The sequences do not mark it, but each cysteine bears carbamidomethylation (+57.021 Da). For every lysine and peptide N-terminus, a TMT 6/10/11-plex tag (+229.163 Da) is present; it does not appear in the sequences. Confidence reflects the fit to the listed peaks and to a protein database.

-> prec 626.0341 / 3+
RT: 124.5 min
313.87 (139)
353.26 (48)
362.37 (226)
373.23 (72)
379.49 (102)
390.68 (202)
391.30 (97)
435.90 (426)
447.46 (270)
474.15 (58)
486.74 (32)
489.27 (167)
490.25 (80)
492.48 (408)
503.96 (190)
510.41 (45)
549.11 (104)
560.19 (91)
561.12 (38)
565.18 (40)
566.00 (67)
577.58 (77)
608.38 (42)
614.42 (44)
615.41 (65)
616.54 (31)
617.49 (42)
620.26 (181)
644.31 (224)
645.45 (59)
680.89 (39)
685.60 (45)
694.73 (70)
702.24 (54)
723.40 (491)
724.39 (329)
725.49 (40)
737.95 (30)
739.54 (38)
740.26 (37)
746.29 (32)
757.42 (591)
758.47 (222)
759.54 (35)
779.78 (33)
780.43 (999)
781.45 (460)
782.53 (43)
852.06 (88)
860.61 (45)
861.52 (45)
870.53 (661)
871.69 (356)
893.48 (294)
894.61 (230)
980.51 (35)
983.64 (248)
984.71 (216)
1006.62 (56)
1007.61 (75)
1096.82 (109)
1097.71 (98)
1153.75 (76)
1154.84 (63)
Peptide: EDGLLLLLGPHSNLR 0.99
Modifications: only the fixed ones
Explained intensity: 74%
Cleavages seen: 10 of 14
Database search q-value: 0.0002
Species: Paratrimastix pyriformis
Fragment annotation:
  489.27 y4
  313.87 y5^2+
  723.40 y6
  362.37 y6^2+
  780.43 y7
  390.68 y7^2+
  893.48 y8
  447.46 y8^2+
  1006.62 y9
  503.96 y9^2+
  560.19 y10^2+
  474.15 b2
  644.31 b4
  757.42 b5
  870.53 b6
  435.90 b6^2+
  983.64 b7
  492.48 b7^2+
  1096.82 b8
  549.11 b8^2+
  1153.75 b9
  737.95 b12^2+
  620.26 parent-H2O^3+
  645.45 b4 iso1
  758.47 b5 iso1
  781.45 y7 iso1
  871.69 b6 iso1
  1154.84 b9 iso1

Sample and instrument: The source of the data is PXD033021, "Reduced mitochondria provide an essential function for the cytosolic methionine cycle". The biological material was derived from Paratrimastix pyriformis. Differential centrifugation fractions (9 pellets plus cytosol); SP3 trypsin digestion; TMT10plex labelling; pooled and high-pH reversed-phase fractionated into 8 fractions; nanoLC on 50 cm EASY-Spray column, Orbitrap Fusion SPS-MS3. Protease for the digest: trypsin. The spectra come from Orbitrap Fusion, and fragmentation was by CID. Expect fragment mass errors of up to 0.5 m/z.